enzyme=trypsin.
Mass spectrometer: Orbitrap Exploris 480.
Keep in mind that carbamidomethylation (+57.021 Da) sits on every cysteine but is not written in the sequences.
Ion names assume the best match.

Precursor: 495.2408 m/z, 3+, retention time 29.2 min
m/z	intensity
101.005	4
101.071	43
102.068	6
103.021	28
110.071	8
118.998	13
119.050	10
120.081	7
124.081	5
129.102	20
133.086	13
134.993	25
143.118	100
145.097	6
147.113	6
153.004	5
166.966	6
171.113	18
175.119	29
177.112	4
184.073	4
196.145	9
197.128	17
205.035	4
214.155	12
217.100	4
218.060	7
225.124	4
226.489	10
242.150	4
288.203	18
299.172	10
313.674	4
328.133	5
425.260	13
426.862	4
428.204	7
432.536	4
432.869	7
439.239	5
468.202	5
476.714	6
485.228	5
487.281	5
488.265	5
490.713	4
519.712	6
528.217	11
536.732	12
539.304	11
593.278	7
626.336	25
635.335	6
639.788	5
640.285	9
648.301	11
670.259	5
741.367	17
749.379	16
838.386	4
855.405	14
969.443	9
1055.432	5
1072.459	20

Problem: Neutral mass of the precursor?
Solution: It comes to 1482.701 Da, via (m/z − 1.00728) × 3.

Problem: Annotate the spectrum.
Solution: y1 at 175.12, y2 at 288.20, y3 at 425.26, y4 at 539.30, y5 at 626.34, y5^2 at 313.67, y6 at 741.37, y7 at 855.41, y7^2 at 428.20, y8 at 969.44, y8^2 at 485.23, b2 at 242.15, y7-NH3 at 838.39, y8-NH3^2 at 476.71, b2-NH3 at 225.12, a2 at 214.16, Imm-Q at 101.07, Imm-H at 110.07

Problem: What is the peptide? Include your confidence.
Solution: LQLCNNDSNHLR - confident, 99%

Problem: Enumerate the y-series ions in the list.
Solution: y1, y2, y3, y4, y5, y6, y7 and y8.

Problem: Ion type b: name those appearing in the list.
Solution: b2.

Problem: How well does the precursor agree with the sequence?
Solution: The theoretical value, m/z 495.2405, yields a relative error of +0.5 ppm.

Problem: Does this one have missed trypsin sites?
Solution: Zero.